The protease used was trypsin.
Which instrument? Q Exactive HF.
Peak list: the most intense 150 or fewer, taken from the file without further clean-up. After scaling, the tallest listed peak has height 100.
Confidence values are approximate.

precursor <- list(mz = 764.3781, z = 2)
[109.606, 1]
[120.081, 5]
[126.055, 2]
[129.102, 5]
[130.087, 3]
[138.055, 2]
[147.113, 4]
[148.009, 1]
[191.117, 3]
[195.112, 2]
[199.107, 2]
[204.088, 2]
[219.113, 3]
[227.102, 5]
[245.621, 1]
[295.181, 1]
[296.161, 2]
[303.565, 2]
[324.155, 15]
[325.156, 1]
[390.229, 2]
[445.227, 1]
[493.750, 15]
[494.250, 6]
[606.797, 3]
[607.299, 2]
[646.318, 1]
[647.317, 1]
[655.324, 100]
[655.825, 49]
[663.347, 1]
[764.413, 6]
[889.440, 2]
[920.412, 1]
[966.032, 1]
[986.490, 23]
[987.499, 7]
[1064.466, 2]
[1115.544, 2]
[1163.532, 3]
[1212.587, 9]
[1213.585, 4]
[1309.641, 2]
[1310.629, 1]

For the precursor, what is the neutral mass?
In daltons, 1526.742, from (m/z − 1.00728) × 2.

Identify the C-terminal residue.
Lysine [K].

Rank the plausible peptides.
FAPPEPPESWSGVK, very strong

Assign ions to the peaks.
147.113 -> y1, 390.229 -> y4, 663.347 -> y6, 889.440 -> y8, 445.227 -> y8(2+), 986.490 -> y9, 493.750 -> y9(2+), 1115.544 -> y10, 1212.587 -> y11, 606.797 -> y11(2+), 1309.641 -> y12, 655.324 -> y12(2+), 219.113 -> b2, 129.102 -> y1-H2O, 130.087 -> y1-NH3, 646.318 -> y6-NH3, 191.117 -> a2, 195.112 -> internal PP, 199.107 -> internal PE-CO, 227.102 -> internal PE, 324.155 -> internal PPE, 120.081 -> imm(F), 325.156 -> internal PPE M+1, 494.250 -> y9(2+) M+1, 607.299 -> y11(2+) M+1, 655.825 -> y12(2+) M+1, 987.499 -> y9 M+1, 1213.585 -> y11 M+1

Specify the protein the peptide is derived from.
Carboxylic ester hydrolase (CES2, A0AAA9SR03), residues 73 to 86.